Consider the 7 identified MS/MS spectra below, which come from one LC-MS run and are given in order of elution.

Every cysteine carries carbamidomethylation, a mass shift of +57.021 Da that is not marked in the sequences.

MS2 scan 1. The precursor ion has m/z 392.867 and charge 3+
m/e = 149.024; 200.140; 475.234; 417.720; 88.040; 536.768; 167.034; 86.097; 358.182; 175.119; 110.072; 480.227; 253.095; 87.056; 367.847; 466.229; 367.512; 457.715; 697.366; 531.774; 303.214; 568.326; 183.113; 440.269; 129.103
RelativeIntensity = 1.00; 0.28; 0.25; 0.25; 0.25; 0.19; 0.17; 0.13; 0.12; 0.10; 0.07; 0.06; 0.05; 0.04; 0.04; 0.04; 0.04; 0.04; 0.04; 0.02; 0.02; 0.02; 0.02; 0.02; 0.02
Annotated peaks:
m/z 175.119: y1
m/z 303.214: y2
m/z 440.269: y3
m/z 568.326: y4
m/z 697.366: y5
m/z 417.720: y6(2+)
m/z 475.234: y7(2+)
m/z 531.774: y8(2+)
m/z 480.227: b4
m/z 466.229: y7-H2O(2+)
m/z 87.056: a1
m/z 200.140: a2
m/z 253.095: int(DH)
m/z 86.097: imm(L/I)
m/z 88.040: imm(D)
m/z 110.072: imm(H)
Putative peptide: NIDHEQHKR, 0.99
Modified residues: none; Cleavages seen: 8 of 8; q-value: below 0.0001

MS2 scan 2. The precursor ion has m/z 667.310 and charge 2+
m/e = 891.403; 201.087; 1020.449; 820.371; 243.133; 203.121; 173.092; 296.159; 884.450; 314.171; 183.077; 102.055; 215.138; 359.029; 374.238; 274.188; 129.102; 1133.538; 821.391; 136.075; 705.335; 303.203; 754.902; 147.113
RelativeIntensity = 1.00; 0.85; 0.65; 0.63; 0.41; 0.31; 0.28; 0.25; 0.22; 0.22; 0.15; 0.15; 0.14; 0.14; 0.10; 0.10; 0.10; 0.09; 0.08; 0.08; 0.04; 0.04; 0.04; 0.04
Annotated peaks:
m/z 147.113: y1
m/z 303.203: y3
m/z 374.238: y4
m/z 705.335: y7
m/z 820.371: y8
m/z 891.403: y9
m/z 1020.449: y10
m/z 1133.538: y11
m/z 201.087: b2
m/z 314.171: b3
m/z 129.102: y1-H2O
m/z 183.077: b2-H2O
m/z 296.159: b3-H2O
m/z 102.055: a1
m/z 173.092: a2
m/z 215.138: int(LE-CO)
m/z 243.133: int(LE)
Putative peptide: EALEADDSEAGVK, 0.99
Modified residues: none; Cleavages seen: 8 of 12; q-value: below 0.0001

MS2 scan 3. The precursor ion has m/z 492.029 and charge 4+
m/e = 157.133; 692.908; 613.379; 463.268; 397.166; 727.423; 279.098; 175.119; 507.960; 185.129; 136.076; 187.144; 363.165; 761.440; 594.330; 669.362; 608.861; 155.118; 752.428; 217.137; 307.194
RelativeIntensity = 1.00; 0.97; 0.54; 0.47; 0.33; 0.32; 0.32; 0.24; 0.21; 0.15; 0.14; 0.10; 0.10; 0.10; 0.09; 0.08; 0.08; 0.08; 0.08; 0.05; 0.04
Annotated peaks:
m/z 175.119: y1
m/z 613.379: y5
m/z 307.194: y5(2+)
m/z 727.423: y6
m/z 608.861: y10(2+)
m/z 692.908: y12(2+)
m/z 761.440: y13(2+)
m/z 507.960: y13(3+)
m/z 594.330: y15(3+)
m/z 185.129: b2
m/z 752.428: y13-H2O(2+)
m/z 157.133: a2
m/z 397.166: int(MQH)
Putative peptide: ALMQHPAFTLKNPNKVR, 0.90
Modified residues: none; Cleavages seen: 7 of 16; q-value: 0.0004

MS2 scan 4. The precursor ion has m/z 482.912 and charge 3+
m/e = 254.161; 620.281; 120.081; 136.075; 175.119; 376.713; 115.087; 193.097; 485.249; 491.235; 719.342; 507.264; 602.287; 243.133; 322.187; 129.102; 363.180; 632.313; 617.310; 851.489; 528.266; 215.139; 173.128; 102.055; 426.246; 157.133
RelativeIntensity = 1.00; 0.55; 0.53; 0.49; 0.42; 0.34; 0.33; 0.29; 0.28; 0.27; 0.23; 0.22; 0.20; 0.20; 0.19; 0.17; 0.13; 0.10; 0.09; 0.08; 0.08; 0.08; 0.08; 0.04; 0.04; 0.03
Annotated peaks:
m/z 175.119: y1
m/z 363.180: y3
m/z 491.235: y4
m/z 620.281: y5
m/z 719.342: y6
m/z 243.133: b2
m/z 528.266: b5
m/z 215.139: a2
m/z 102.055: imm(E)
Putative peptide: IEAVDVTVEQGMR, 0.99
Modified residues: none; Cleavages seen: 7 of 12; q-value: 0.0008

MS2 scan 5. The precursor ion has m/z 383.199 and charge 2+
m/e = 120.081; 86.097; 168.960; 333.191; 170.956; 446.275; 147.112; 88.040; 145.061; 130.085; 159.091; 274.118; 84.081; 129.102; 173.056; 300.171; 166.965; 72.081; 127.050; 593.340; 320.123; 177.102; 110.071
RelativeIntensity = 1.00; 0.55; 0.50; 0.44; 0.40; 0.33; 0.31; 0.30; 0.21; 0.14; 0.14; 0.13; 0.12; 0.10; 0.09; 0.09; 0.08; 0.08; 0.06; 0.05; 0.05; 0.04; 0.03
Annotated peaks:
m/z 333.191: y3
m/z 446.275: y4
m/z 593.340: y5
m/z 173.056: b2
m/z 320.123: b3
m/z 145.061: a2
m/z 86.097: imm(L/I)
m/z 88.040: imm(D)
m/z 120.081: imm(F)
Putative peptide: GDFLGTR, 0.85
Modified residues: none; Cleavages seen: 3 of 6; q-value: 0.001

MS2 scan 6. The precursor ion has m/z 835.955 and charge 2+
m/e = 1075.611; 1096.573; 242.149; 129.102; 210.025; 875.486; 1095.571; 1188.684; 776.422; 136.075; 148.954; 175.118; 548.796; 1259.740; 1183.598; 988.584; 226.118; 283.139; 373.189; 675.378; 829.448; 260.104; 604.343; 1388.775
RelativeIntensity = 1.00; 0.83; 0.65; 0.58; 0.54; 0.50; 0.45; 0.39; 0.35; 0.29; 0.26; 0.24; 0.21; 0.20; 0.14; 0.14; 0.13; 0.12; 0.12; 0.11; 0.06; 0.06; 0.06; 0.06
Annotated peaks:
m/z 175.118: y1
m/z 604.343: y6
m/z 675.378: y7
m/z 776.422: y8
m/z 875.486: y9
m/z 988.584: y10
m/z 1075.611: y11
m/z 1188.684: y12
m/z 1259.740: y13
m/z 1388.775: y14
m/z 283.139: b3
m/z 226.118: int(PQ)
Putative peptide: GPQEAISLVTAGSTLAR, 0.99
Modified residues: none; Cleavages seen: 10 of 16; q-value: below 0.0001

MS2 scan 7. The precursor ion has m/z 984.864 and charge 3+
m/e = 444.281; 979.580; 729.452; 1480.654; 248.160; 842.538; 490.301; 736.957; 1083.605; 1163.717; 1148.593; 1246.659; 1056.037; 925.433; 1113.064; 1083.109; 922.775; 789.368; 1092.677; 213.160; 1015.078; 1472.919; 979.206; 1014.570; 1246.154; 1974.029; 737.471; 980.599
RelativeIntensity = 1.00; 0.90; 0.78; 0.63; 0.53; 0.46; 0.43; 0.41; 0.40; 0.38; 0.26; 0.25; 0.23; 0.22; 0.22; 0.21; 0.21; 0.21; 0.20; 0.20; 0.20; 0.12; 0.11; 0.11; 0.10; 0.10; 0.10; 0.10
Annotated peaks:
m/z 248.160: y2
m/z 444.281: y4
m/z 729.452: y7
m/z 842.538: y8
m/z 979.580: y9
m/z 490.301: y9(2+)
m/z 1092.677: y10
m/z 1163.717: y11
m/z 1472.919: y14
m/z 736.957: y14(2+)
m/z 1014.570: y20(2+)
m/z 1083.109: y21(2+)
m/z 213.160: b2
m/z 925.433: b8
m/z 1480.654: b14
m/z 789.368: b15(2+)
m/z 1974.029: b19
m/z 1056.037: b20(2+)
m/z 1246.154: b24-H2O(2+)
m/z 1246.659: b24-NH3(2+)
m/z 979.206: parent-NH3(3+)
m/z 1015.078: y20(2+) iso1
m/z 1083.605: y21(2+) iso1
Putative peptide: LVANQMMHGPTGNEPLVALHIALTPVTK, 0.90
Modified residues: none; Cleavages seen: 12 of 27; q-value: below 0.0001

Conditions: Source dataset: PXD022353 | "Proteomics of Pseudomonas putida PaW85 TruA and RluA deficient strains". Species of origin: Pseudomonas putida KT2440. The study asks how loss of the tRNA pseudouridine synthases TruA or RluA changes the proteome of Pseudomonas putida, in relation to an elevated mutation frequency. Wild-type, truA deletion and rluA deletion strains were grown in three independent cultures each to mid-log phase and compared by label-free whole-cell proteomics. Sample conditions: strain: PaW85 (KT2440 isogenic); material: whole cells; genotype: wild type; medium: M9 glucose + casamino acids; time: mid-log phase. Proteins were subjected to digestion with trypsin. Mass spectrometer used: LTQ Orbitrap XL.